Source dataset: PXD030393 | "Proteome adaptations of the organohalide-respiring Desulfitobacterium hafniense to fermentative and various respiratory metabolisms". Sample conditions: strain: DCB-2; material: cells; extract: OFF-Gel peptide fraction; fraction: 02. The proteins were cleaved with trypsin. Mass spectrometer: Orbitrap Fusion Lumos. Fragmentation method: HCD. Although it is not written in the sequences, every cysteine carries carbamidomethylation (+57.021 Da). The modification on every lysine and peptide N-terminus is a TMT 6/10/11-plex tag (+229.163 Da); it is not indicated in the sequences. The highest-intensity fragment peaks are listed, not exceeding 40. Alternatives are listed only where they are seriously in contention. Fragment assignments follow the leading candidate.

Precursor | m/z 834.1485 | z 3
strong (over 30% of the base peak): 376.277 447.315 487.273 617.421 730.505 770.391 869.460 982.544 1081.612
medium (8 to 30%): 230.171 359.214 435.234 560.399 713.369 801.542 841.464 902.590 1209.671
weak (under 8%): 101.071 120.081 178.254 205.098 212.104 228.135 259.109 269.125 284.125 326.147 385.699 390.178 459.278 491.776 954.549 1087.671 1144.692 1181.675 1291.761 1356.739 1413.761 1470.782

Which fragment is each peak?
376.277,y1 +K
447.315,y2 +A
560.399,y3 +L
617.421,y4 +G
730.505,y5 +I
801.542,y6 +A
902.590,y7 +T
1087.671,y9 +GQ
1144.692,y10 +G
1291.761,y11 +F
359.214,b1 +E
487.273,b2 +Q
713.369,b4 +PE
770.391,b5 +G
869.460,b6 +V
982.544,b7 +I
1081.612,b8 +V
1209.671,b9 +Q
1356.739,b10 +F
1413.761,b11 +G
1470.782,b12 +G
459.278,a2
841.464,a6
954.549,a7
1181.675,a9
205.098,int FG
228.135,int VQ
284.125,int PEG
390.178,int QFGG
101.071,immonium Q
120.081,immonium F
230.171,intact tag

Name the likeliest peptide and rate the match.
EQPEGVIVQFGGQTAIGLAK, 99%

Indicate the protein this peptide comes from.
Carbamoyl phosphate synthase large chain (carB, B8FT10), residues 631 to 650.

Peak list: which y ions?
y1, y2, y3, y4, y5, y6, y7, y9, y10 and y11.

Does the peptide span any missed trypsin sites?
None were missed.